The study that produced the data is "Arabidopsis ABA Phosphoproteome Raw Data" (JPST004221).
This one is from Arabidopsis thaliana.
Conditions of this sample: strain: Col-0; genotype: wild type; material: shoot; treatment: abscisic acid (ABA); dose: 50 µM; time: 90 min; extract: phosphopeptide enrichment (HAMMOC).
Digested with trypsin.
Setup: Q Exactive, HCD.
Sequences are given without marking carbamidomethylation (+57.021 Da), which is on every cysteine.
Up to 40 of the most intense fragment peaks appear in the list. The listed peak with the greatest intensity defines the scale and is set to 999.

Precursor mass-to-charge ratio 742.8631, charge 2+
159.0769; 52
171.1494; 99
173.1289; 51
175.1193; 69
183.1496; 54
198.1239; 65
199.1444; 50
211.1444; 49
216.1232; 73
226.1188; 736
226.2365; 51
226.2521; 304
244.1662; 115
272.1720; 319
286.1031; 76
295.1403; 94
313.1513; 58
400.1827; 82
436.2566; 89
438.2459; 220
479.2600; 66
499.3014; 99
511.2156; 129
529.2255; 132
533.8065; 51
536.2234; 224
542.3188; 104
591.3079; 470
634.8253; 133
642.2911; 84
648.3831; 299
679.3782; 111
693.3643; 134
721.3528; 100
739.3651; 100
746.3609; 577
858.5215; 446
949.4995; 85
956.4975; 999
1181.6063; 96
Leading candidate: ESSPQPLPLPS[+79.9663]PR - confident, 99%
Calculated mass: 1483.7072 Da | Explained intensity: 81%
Explained peaks: 175.1193 = y1+ | 183.1496 = internal PL-CO | 198.1239 = internal PQ-CO | 211.1444 = internal PL | 226.1188 = internal PQ | 272.1720 = y2+ | 286.1031 = b3-H2O+ | 295.1403 = internal SPQ-H2O | 313.1513 = internal SPQ | 400.1827 = internal SSPQ | 436.2566 = internal PQPL | 438.2459 = y4-H3PO4+ | 511.2156 = b5-H2O+ | 529.2255 = b5+ | 536.2234 = y4+ | 542.3188 = y10-H3PO4++ | 591.3079 = y10++ | 634.8253 = y11++ | 648.3831 = y6-H3PO4+ | 721.3528 = b7-H2O+ | 739.3651 = b7+ | 746.3609 = y6+ | 858.5215 = y8-H3PO4+ | 949.4995 = b9+ | 956.4975 = y8+ | 1181.6063 = y10+